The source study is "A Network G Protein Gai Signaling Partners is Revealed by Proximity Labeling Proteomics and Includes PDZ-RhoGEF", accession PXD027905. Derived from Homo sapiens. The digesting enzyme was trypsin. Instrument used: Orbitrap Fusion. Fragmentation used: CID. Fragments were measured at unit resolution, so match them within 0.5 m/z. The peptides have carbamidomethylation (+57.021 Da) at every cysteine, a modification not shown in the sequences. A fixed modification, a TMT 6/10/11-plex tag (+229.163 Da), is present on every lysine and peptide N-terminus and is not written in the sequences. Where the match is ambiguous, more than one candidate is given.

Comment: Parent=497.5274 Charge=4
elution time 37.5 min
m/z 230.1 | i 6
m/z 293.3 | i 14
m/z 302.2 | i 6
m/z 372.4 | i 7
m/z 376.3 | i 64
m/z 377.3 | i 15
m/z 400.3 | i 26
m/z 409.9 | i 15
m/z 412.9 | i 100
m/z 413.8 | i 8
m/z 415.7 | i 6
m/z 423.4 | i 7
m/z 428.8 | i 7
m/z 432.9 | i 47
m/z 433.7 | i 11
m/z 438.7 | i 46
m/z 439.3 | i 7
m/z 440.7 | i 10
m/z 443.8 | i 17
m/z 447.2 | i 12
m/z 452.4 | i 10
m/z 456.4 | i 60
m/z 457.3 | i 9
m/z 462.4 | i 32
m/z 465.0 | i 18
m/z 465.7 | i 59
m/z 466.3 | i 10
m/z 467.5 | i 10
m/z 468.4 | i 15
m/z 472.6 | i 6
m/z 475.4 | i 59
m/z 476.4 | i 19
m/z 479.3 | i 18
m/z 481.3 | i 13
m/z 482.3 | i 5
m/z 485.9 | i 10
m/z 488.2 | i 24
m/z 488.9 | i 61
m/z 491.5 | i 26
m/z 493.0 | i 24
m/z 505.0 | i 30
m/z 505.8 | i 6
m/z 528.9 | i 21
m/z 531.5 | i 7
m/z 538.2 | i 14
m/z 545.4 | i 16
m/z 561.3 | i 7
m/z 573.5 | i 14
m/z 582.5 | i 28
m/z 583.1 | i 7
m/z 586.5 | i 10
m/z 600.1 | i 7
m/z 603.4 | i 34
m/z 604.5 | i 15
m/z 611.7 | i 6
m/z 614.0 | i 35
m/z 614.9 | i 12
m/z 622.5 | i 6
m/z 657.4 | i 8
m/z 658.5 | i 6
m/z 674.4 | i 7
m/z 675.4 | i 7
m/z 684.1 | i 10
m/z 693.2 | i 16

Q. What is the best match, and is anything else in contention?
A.
1. ERPPDHQHSAQVK [99%]

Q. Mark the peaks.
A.
376.3	y_1 +K
475.4	y_2 +V
603.4	y_3 +Q
674.4	y_4 +A
582.5	y_8²⁺
412.9	b_5²⁺
481.3	b_6²⁺ +H
545.4	b_7²⁺ +Q
614.0	b_8²⁺ +H
438.7	b_9³⁺ +S
693.2	b_10²⁺ +A
462.4	b_10³⁺
657.4	b_9²⁺ or y_4-NH3
377.3	y_1 isotope
476.4	y_2 isotope
604.5	y_3 isotope

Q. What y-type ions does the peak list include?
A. y1, y2, y3, y4 and y8.

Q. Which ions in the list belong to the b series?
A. b5, b6, b7, b8, b9 and b10.

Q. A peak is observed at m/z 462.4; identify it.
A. The annotation at m/z 462.4 is b_10³⁺, which stands for the first 10 residues (ERPPDHQHSA), charge 3+.